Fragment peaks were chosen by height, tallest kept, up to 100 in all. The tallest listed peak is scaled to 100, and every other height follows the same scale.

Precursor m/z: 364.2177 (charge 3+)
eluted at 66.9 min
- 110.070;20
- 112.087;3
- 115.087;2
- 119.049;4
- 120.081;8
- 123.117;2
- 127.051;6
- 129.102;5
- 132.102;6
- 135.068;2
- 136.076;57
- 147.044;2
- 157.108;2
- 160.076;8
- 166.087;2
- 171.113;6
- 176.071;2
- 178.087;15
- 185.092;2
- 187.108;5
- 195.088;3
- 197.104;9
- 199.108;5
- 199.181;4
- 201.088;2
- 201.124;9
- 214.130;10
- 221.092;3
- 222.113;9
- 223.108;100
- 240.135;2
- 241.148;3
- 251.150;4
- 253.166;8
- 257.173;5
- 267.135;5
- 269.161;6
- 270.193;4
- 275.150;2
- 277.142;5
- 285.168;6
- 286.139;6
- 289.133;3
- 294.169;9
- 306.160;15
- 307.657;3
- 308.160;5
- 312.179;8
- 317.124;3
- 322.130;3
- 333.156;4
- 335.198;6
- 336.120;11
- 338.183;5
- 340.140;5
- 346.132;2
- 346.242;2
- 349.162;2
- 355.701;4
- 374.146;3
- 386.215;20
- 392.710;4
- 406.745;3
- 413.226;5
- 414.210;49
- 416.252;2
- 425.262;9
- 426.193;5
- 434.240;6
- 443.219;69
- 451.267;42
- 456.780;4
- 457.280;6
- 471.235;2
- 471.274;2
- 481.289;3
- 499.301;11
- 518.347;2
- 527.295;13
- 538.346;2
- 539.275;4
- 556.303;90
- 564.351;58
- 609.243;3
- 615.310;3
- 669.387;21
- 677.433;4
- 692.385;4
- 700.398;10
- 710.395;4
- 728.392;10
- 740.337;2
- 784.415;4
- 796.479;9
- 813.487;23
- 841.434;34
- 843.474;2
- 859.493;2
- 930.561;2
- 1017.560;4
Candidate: GRAEIIRYI
Match confidence: 99%
Chemical formula: C49H83N15O13
Theoretical neutral mass: 1089.6295 Da
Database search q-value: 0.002
Protein match: Hematopoietic prostaglandin D synthase (HPGDS, O60760)
Taxon: Homo sapiens
Order not shown by the fragments: G1-R2
Annotated peaks: 112.087 -> immonium R-NH3 | 132.102 -> y1 | 136.076 -> immonium Y | 197.104 -> b2-NH3 | 214.130 -> b2 | 257.173 -> a3 | 285.168 -> b3 | 312.179 -> b6-NH3(2+) | 386.215 -> a4 | 414.210 -> b4 | 434.240 -> y3-NH3 | 451.267 -> y3 | 471.274 -> b8-H2O(2+) | 499.301 -> a5 | 527.295 -> b5 | 564.351 -> y4 | 677.433 -> y5 | 796.479 -> b7
Probably mixed in: SYGDILHRM (3+, m/z 364.52): 306.160 -> y2 | 443.219 -> y3 | 556.303 -> y4 | 669.387 -> y5 | 784.415 -> y6 | 841.434 -> y7

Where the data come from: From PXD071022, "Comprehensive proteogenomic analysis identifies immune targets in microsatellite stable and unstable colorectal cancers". Origin (species): Homo sapiens. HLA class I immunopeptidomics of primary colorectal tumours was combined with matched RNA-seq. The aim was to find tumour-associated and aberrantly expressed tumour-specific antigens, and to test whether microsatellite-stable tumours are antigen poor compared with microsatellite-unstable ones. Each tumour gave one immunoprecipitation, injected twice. Sample conditions: material: primary tumor tissue (large intestine); clinical group: colorectal adenocarcinoma; extract: HLA class I peptides (W6/32 immunoprecipitation). Prep note: protease digestion skipped. Measured on Orbitrap Ascend.